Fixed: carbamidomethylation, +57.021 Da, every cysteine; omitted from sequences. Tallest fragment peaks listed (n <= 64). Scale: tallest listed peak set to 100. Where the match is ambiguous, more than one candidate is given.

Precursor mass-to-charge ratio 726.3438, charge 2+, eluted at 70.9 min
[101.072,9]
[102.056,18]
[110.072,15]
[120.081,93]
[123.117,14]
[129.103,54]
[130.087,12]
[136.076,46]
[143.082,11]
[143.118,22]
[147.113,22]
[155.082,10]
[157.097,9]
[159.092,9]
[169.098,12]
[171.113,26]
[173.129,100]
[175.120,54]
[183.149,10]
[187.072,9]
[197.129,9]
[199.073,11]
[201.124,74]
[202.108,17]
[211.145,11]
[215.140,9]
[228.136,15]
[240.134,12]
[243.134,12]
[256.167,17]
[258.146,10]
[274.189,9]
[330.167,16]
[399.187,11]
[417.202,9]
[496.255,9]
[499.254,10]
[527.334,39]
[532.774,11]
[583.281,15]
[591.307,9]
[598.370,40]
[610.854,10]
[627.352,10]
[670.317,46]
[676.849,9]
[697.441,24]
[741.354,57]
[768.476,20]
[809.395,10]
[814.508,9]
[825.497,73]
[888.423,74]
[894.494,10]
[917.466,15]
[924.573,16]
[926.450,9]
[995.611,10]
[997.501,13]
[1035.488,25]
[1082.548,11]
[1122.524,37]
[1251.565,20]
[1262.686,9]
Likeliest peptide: SLESFFASSASYR
Match confidence: 99%
Matched intensity: 50%
Bonds covered: 9 of 12
Ion assignments: 175.120 y1, 496.255 y4, 583.281 y5, 670.317 y6, 741.354 y7, 888.423 y8, 1035.488 y9, 1122.524 y10, 1251.565 y11, 201.124 b2, 330.167 b3, 417.202 b4, 399.187 b4-H2O, 173.129 a2, 215.140 internal LE-CO, 243.134 internal LE, 102.056 imm. E, 120.081 imm. F, 136.076 imm. Y
Apparently also in the isolation window: AALPAEQQTTAVAVGAVAPAIAR, 3+, precursor 726.07. Ions: 143.082 b2, 256.167 b3, 527.334 y5, 598.370 y6, 697.441 y7, 768.476 y8, 825.497 y9, 1082.548 b11

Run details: The sample under study is from Ectocarpus siliculosus. The sample: strain: Ec32; material: histones from isolated nuclei; extract: acid-extracted histones, SDS-PAGE gel band, protease digest. The digest was prepared with trypsin. The spectra come from Q Exactive HF-X, and fragmentation was by HCD.